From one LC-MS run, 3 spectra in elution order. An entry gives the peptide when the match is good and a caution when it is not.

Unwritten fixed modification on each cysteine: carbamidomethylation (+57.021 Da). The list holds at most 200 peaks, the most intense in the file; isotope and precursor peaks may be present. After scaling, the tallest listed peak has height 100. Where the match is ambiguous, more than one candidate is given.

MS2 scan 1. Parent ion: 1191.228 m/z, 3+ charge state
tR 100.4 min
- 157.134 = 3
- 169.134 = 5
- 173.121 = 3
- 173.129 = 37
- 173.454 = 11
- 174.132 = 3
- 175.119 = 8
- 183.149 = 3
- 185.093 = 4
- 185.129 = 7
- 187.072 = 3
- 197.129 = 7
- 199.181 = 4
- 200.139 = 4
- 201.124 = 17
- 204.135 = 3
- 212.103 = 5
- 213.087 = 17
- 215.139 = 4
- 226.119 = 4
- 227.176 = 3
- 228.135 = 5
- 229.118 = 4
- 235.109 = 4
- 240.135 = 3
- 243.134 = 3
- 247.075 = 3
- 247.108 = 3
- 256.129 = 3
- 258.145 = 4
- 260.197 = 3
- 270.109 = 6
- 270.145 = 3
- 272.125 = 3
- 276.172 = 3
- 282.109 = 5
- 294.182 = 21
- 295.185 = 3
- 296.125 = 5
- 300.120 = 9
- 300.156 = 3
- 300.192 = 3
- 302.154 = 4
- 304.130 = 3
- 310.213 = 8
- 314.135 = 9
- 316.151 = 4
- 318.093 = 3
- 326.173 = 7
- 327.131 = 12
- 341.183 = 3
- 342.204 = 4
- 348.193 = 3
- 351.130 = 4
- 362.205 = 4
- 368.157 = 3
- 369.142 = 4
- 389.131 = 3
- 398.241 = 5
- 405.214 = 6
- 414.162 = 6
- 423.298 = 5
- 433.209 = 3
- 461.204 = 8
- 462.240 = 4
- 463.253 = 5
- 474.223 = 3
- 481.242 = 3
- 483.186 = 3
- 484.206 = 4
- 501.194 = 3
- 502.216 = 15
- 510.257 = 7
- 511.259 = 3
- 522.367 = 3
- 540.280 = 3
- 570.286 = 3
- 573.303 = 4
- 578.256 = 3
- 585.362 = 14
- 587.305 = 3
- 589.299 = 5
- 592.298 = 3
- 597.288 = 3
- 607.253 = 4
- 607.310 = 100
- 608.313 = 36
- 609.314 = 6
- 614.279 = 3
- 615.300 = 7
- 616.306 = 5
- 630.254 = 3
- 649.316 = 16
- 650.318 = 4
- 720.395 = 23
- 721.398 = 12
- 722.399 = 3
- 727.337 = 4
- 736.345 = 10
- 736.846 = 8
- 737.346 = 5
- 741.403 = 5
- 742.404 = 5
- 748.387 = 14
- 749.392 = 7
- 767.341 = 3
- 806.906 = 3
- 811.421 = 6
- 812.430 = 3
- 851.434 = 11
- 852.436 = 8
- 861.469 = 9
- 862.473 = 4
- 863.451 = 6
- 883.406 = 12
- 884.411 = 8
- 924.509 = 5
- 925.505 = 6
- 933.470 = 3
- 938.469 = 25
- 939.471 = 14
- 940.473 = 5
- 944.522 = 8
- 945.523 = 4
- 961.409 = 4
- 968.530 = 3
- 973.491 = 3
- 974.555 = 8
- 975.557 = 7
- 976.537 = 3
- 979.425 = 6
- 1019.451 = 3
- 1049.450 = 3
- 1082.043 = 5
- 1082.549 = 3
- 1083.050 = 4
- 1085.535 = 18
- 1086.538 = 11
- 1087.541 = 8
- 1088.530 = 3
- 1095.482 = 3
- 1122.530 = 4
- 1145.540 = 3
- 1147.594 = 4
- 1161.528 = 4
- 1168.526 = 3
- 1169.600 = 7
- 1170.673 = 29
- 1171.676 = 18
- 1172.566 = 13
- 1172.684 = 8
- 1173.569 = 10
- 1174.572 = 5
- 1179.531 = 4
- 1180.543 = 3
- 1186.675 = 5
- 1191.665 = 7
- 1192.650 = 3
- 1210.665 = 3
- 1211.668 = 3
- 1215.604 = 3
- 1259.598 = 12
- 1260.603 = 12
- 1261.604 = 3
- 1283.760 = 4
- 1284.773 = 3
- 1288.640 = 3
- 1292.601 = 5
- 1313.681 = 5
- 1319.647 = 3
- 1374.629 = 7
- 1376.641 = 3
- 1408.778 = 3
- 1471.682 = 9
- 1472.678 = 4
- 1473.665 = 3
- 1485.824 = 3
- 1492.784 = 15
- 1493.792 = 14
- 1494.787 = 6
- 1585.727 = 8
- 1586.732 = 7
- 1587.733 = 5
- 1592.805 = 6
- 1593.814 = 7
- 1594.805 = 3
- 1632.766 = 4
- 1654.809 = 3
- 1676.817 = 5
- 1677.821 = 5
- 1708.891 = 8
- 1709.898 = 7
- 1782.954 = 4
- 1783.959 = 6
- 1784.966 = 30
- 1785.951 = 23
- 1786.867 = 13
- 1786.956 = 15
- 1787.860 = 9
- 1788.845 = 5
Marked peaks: no ion series assigned
Candidates: unknown

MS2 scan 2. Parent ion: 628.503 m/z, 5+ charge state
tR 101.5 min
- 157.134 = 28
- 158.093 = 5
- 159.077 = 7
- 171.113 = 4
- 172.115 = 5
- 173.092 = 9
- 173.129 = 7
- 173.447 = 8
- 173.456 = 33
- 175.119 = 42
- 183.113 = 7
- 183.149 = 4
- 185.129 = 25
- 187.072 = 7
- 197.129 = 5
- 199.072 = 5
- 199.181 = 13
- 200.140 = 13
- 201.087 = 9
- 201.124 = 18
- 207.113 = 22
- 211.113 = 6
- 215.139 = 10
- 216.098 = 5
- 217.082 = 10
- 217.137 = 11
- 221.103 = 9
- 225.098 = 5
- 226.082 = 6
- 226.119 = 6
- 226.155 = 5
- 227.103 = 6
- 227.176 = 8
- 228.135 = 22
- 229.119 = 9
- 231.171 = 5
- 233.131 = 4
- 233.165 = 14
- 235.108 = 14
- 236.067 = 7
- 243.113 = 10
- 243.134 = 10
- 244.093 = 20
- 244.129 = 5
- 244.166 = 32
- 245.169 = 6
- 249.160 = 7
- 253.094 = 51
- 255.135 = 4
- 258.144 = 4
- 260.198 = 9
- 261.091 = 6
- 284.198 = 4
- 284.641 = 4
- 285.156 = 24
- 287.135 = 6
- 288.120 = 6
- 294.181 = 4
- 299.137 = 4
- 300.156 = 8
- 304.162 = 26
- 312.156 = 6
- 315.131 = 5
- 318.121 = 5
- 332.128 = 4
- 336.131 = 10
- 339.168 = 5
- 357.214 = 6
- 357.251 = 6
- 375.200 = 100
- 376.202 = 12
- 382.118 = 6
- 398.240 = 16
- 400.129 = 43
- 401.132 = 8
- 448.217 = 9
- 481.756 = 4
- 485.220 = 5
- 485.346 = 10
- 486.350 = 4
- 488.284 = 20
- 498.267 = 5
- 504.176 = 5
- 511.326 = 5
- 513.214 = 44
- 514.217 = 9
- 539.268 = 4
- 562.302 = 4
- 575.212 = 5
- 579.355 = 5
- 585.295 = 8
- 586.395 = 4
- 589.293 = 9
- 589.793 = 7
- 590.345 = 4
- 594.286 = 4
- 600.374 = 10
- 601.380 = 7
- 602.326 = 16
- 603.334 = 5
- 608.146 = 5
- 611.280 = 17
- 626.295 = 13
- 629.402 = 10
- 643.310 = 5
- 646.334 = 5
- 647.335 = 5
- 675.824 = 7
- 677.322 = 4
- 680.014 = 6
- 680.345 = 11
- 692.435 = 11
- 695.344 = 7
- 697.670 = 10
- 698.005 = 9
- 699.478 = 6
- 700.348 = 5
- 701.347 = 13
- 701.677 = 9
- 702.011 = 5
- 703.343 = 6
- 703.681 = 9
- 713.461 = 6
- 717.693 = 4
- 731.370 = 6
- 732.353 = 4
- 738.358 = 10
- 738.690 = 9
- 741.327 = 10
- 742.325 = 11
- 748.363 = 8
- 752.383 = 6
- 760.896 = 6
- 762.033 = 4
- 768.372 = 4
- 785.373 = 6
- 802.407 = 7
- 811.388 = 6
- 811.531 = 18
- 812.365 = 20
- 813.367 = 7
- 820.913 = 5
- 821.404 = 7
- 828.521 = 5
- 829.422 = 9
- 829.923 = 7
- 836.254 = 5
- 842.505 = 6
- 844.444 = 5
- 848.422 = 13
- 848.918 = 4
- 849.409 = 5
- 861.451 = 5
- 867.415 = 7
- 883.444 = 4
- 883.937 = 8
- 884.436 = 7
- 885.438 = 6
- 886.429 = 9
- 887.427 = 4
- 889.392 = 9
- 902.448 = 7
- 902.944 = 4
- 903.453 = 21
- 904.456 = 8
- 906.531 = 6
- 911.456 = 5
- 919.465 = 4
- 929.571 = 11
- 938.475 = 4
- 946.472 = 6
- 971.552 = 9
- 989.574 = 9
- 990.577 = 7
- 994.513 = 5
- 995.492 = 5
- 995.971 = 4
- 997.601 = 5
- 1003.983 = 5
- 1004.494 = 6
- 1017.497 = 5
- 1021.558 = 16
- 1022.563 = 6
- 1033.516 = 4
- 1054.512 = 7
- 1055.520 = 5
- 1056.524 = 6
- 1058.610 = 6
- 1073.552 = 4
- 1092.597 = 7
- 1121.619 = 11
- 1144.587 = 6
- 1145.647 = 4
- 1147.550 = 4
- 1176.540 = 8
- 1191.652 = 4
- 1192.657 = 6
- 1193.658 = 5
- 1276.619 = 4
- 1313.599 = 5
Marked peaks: no ion series assigned
Candidates: none found

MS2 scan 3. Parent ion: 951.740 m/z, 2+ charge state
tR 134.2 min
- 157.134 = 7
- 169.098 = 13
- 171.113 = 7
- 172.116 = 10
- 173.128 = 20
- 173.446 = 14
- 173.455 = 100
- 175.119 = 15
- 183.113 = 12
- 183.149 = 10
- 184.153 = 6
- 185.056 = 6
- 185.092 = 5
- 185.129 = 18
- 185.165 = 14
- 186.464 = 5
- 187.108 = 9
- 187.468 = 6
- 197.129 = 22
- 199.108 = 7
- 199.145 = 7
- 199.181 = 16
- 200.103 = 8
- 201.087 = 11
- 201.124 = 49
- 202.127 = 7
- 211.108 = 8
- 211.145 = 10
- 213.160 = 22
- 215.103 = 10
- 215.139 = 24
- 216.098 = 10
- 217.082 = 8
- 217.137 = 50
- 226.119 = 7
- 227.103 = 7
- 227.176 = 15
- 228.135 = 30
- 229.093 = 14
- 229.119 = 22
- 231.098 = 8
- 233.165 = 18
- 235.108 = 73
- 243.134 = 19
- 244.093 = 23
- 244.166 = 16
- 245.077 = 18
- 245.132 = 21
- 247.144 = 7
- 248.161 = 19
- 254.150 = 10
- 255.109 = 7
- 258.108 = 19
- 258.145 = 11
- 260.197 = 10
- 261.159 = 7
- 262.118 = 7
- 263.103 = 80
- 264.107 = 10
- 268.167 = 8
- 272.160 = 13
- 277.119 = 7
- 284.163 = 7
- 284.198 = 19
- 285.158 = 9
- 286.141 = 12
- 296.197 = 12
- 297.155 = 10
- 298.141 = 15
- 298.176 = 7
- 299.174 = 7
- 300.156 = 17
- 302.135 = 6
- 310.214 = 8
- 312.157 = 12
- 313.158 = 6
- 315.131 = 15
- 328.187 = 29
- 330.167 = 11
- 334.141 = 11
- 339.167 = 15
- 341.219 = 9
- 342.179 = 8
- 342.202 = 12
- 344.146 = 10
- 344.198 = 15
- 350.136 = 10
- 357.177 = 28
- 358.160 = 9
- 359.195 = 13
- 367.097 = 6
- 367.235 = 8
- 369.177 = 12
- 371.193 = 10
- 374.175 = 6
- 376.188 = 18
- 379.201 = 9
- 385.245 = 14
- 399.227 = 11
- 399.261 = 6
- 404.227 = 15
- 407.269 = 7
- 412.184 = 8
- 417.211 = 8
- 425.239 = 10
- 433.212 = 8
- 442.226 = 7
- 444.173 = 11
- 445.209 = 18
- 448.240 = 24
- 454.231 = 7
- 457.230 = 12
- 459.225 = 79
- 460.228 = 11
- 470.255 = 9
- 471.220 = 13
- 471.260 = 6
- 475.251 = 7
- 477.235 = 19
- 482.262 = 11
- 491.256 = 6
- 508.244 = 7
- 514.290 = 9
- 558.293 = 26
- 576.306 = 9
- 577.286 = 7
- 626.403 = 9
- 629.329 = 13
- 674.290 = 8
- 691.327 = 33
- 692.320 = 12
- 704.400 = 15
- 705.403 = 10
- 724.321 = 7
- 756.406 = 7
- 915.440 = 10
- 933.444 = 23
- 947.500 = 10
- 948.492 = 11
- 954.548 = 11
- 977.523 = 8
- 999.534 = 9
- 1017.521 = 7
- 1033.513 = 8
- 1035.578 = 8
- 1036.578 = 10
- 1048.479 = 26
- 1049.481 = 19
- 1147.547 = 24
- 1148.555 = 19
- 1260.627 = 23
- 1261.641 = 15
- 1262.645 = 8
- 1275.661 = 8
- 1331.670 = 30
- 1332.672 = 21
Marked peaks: no ion series assigned
Candidates: unidentified

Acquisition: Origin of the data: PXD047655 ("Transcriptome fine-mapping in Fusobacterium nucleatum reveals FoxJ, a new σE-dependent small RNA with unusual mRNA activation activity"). Sample source (organism): Fusobacterium nucleatum subsp. nucleatum ATCC 23726. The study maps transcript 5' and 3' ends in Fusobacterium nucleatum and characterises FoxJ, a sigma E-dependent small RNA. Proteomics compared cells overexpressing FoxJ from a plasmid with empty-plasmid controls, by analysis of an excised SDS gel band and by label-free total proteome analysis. Sample conditions: strain: ATCC 23726; material: cells; genome: NZ_CP028109.1. Digestion was done with trypsin. Measured on Orbitrap Fusion (HCD).